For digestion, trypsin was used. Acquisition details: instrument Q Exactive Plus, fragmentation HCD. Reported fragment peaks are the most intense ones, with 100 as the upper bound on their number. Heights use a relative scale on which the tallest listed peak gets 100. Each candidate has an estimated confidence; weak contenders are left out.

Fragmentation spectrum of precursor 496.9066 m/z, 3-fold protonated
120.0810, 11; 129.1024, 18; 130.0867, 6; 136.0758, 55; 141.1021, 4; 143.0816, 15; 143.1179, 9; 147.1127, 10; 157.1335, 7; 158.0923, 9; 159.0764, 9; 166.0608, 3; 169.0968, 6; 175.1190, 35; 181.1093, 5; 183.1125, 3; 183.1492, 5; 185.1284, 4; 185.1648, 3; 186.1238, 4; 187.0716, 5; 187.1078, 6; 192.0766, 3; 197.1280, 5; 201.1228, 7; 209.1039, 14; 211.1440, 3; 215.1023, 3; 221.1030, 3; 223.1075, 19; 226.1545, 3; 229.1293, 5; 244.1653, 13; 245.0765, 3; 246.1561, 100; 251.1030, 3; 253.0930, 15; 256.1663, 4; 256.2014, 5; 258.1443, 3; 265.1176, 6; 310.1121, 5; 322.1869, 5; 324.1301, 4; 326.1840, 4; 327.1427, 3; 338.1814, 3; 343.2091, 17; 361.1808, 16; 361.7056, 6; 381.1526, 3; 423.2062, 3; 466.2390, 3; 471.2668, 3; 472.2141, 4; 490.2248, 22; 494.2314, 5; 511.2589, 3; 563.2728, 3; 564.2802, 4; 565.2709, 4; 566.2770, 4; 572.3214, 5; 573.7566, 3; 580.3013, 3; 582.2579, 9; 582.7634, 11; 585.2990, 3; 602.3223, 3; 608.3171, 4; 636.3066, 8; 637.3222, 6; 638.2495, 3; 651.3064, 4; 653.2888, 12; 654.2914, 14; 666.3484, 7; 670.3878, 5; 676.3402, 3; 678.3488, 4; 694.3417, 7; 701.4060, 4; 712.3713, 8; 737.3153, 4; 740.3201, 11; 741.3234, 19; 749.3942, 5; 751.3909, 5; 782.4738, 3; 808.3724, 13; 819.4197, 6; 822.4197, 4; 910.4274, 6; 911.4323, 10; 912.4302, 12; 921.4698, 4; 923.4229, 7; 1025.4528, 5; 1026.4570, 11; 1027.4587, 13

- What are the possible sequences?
  AALAHDGLSYEDAR 0.99

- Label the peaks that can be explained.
  Imm-Y	136.0758
b2	143.0816
y1-NH3	158.0923
y1	175.1190
y2-NH3	229.1293
y2	246.1561
b3	256.1663
int GLS	258.1443
int HDG	310.1121
int LAH	322.1869
int AHD	324.1301
y3	361.1808
int AHDG	381.1526
y4-H2O	472.2141
y4	490.2248
a7	608.3171
b7	636.3066
y5	653.2888
y6	740.3201
b8	749.3942
y8	910.4274
y9	1025.4528

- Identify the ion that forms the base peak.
  The ion y2 accounts for m/z 246.1561: the last 2 residues (AR), charge 1+.

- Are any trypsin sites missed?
  Missed cleavages: none.